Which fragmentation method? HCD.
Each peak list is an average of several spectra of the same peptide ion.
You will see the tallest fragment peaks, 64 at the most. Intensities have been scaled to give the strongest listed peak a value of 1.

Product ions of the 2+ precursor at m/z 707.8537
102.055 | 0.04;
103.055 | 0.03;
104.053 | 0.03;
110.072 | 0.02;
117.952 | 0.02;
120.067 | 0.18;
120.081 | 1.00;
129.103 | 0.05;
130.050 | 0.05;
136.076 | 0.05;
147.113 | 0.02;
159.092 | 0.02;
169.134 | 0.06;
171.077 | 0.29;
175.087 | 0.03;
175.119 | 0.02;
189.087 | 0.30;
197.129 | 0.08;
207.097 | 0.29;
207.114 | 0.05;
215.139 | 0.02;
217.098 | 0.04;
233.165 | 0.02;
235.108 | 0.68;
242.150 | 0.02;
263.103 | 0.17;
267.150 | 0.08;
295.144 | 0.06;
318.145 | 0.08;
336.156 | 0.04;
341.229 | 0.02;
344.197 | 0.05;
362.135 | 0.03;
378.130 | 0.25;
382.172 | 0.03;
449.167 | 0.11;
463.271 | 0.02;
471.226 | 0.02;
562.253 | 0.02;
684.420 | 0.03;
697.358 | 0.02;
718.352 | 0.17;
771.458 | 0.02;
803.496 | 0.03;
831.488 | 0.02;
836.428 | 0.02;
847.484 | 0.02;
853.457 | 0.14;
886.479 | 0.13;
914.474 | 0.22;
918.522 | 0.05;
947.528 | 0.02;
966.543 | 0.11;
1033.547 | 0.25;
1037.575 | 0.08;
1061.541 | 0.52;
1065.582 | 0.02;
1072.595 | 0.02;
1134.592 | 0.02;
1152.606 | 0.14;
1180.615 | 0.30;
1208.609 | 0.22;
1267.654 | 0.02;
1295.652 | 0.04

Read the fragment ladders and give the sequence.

Given a precursor m/z of 707.8537 and a charge of 2+, the neutral mass equals 1413.693 Da.

y ladder from the C-terminus, baseline water + proton = 19.018:
y1 120.067: +101.049 = T
y2 207.097: +87.030 = S
y 697.358: +490.261 = an unassigned stretch
y 853.457: +156.099 = R
y 966.543: +113.086 = L/I
y 1037.575: +71.032 = A
y 1152.606: +115.031 = D
From: last y ion; to: whole peptide (MH+); difference: 262.09 = a mass that would fit D + F, or M + M

b ions: N-terminus first, starting mass one proton (1.007):
b2 263.103: +262.096 = a mass that would fit D + F, or M + M
b3 378.130: +115.027 = D
b4 449.167: +71.037 = A
b5 562.253: +113.086 = L/I
b6 718.352: +156.099 = R
b8 914.474: +196.122 = a mass that would fit P + V
b9 1061.541: +147.067 = F
b10 1208.609: +147.068 = F
b11 1295.652: +87.043 = S
From the final b ion to the full peptide (MH+, water subtracted): 101.04 = T

Combined: <262.096>DALR<196.122>FFST. These steps give only the mass of each gap. Each L may be isoleucine.

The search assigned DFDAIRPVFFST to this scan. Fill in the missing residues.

262.096 Da is DF, whose residues add up to 262.095.
196.122 Da is PV, whose residues add up to 196.121.
Its calculated mass is 1413.693 Da, and the precursor gives 1413.693.

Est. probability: 99%
Matched peaks:
y1-H2O 102.055
y1 120.067
imm F 120.081
int PV-CO 169.134
y2-H2O 189.087
int PV 197.129
y2 207.097
a2 235.108
b2 263.103
int FF-CO 267.150
int FF 295.144
y3-H2O 336.156
int AIR 341.229
int PVF 344.197
b3 378.130
int FFS 382.172
b4 449.167
b5 562.253
y6 697.358
b6 718.352
y7-NH3 836.428
y7 853.457
a8 886.479
b8 914.474
y8 966.543
a9 1033.547
y9 1037.575
b9 1061.541
y10-H2O 1134.592
y10 1152.606
a10 1180.615
b10 1208.609
a11 1267.654
b11 1295.652